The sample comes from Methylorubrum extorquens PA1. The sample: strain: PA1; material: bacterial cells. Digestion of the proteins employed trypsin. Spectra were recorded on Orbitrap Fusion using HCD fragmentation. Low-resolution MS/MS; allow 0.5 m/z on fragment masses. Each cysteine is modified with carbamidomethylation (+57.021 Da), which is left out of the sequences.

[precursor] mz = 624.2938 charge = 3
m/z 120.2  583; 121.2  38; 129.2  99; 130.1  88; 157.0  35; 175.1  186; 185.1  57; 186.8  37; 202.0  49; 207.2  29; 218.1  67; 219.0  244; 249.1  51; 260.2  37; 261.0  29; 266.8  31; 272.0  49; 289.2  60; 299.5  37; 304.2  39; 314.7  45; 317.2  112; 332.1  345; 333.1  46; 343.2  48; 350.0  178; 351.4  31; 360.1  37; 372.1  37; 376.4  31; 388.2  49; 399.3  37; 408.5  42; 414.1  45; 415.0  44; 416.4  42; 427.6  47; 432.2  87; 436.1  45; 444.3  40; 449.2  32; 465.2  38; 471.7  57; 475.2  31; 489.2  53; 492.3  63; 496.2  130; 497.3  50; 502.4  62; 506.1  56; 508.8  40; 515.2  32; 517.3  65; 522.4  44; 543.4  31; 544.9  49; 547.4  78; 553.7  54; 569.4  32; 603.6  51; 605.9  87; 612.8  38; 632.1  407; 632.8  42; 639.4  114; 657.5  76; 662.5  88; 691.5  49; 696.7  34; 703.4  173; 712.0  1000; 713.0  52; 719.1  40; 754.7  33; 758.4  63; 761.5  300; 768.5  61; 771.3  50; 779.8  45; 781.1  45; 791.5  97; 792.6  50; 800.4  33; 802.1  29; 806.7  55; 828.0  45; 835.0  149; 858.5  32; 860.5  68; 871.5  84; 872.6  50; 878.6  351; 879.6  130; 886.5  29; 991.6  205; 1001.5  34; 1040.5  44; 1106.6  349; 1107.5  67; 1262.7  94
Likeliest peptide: DSFVCGVDLSEDMLKR
Probability: 99%
Modifications: only the fixed ones; Monoisotopic mass: 1869.8601 Da; Error: -0.3 ppm; Intensity explained: 53%; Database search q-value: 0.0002; Order not shown by the fragments: D1-S2, G6-V7, L9-S10, L14-R16
Marked peaks:
416.4	y3
547.4	y4
662.5	y5
791.5	y6
991.6	y8
496.2	y8(2+)
1106.6	y9
1262.7	y11
632.1	y11(2+)
712.0	y12(2+)
761.5	y13(2+)
835.0	y14(2+)
350.0	b3
449.2	b4
185.1	b2-H2O
175.1	y1 or a2
332.1	b3-H2O or y5(2+)
878.6	y7 or y15(2+)
120.2	F immonium
792.6	y6 isotope
1107.5	y9 isotope